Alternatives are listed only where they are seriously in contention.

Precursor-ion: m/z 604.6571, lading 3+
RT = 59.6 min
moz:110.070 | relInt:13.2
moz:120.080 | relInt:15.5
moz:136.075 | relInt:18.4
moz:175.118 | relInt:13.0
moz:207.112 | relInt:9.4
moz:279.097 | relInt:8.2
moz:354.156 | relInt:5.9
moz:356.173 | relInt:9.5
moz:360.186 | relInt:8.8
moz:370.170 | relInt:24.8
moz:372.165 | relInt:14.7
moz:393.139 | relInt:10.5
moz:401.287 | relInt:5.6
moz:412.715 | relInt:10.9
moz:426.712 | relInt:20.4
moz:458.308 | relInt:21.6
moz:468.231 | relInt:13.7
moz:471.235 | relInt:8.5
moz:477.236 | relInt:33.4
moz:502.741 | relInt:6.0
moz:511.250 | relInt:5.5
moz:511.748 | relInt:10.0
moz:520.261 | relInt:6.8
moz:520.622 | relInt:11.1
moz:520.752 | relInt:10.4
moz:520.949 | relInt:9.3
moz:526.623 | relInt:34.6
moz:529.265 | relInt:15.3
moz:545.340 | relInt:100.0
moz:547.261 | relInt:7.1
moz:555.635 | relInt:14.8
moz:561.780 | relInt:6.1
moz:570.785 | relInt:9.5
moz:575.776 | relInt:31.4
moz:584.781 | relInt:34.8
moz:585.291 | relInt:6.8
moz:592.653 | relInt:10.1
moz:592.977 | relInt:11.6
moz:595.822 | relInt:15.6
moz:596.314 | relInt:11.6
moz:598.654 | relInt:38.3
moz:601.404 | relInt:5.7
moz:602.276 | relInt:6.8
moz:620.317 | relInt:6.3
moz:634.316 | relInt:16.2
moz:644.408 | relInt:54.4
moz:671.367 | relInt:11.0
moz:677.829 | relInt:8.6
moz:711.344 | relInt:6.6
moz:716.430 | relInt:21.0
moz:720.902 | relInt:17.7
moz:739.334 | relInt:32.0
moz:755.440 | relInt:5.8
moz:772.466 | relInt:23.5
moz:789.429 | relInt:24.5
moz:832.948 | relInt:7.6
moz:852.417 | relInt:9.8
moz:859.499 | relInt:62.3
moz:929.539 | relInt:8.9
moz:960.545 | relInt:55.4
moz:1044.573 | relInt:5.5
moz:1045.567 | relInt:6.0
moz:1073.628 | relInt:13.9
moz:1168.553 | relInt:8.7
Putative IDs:
- FSHVMHLTSQVSGLLR: near certain
Precursor error: -1.0 ppm; Share of listed intensity explained: 76%; Cleavages seen: 14 of 15; Measured neutral mass: 1810.949 Da; Stretches of unproven order: none
Labelled peaks:
moz:110.070 | relInt:13.2 | ann:immonium H
moz:120.080 | relInt:15.5 | ann:immonium F
moz:136.075 | relInt:18.4 | ann:unknown
moz:175.118 | relInt:13.0 | ann:y1
moz:207.112 | relInt:9.4 | ann:a2
moz:279.097 | relInt:8.2 | ann:unknown
moz:354.156 | relInt:5.9 | ann:b3-H2O
moz:356.173 | relInt:9.5 | ann:unknown
moz:360.186 | relInt:8.8 | ann:unknown
moz:370.170 | relInt:24.8 | ann:b6++
moz:372.165 | relInt:14.7 | ann:b3
moz:393.139 | relInt:10.5 | ann:unknown
moz:401.287 | relInt:5.6 | ann:y3
moz:412.715 | relInt:10.9 | ann:unknown
moz:426.712 | relInt:20.4 | ann:b7++
moz:458.308 | relInt:21.6 | ann:y4
moz:468.231 | relInt:13.7 | ann:b8-H2O++
moz:471.235 | relInt:8.5 | ann:b4
moz:477.236 | relInt:33.4 | ann:b8++
moz:502.741 | relInt:6.0 | ann:unknown
moz:511.250 | relInt:5.5 | ann:unknown
moz:511.748 | relInt:10.0 | ann:b9-H2O++
moz:520.261 | relInt:6.8 | ann:unknown
moz:520.622 | relInt:11.1 | ann:unknown
moz:520.752 | relInt:10.4 | ann:b9++
moz:520.949 | relInt:9.3 | ann:unknown
moz:526.623 | relInt:34.6 | ann:y14+++
moz:529.265 | relInt:15.3 | ann:unknown
moz:545.340 | relInt:100.0 | ann:y5
moz:547.261 | relInt:7.1 | ann:unknown
moz:555.635 | relInt:14.8 | ann:y15+++
moz:561.780 | relInt:6.1 | ann:unknown
moz:570.785 | relInt:9.5 | ann:unknown
moz:575.776 | relInt:31.4 | ann:b10-H2O++
moz:584.781 | relInt:34.8 | ann:b10++
moz:585.291 | relInt:6.8 | ann:unknown
moz:592.653 | relInt:10.1 | ann:unknown
moz:592.977 | relInt:11.6 | ann:unknown
moz:595.822 | relInt:15.6 | ann:unknown
moz:596.314 | relInt:11.6 | ann:unknown
moz:598.654 | relInt:38.3 | ann:parent-H2O+++
moz:601.404 | relInt:5.7 | ann:unknown
moz:602.276 | relInt:6.8 | ann:b5
moz:620.317 | relInt:6.3 | ann:unknown
moz:634.316 | relInt:16.2 | ann:b11++
moz:644.408 | relInt:54.4 | ann:y6
moz:671.367 | relInt:11.0 | ann:y12++
moz:677.829 | relInt:8.6 | ann:b12++
moz:711.344 | relInt:6.6 | ann:unknown
moz:716.430 | relInt:21.0 | ann:unknown
moz:720.902 | relInt:17.7 | ann:y13++
moz:739.334 | relInt:32.0 | ann:b6
moz:755.440 | relInt:5.8 | ann:y7-NH3
moz:772.466 | relInt:23.5 | ann:y7
moz:789.429 | relInt:24.5 | ann:y14++
moz:832.948 | relInt:7.6 | ann:y15++
moz:852.417 | relInt:9.8 | ann:b7
moz:859.499 | relInt:62.3 | ann:y8
moz:929.539 | relInt:8.9 | ann:unknown
moz:960.545 | relInt:55.4 | ann:y9
moz:1044.573 | relInt:5.5 | ann:unknown
moz:1045.567 | relInt:6.0 | ann:unknown
moz:1073.628 | relInt:13.9 | ann:y10
moz:1168.553 | relInt:8.7 | ann:b10

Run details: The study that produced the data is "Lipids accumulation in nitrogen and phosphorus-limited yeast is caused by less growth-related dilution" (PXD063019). Organisms in this study: Yarrowia lipolytica and Rhodotorula toruloides. Experimental condition: strain: IFO0880; material: cells; method: label-free data-dependent acquisition, Orbitrap Fusion Lumos. Proteolytic enzyme: trypsin. The method of fragmentation was HCD.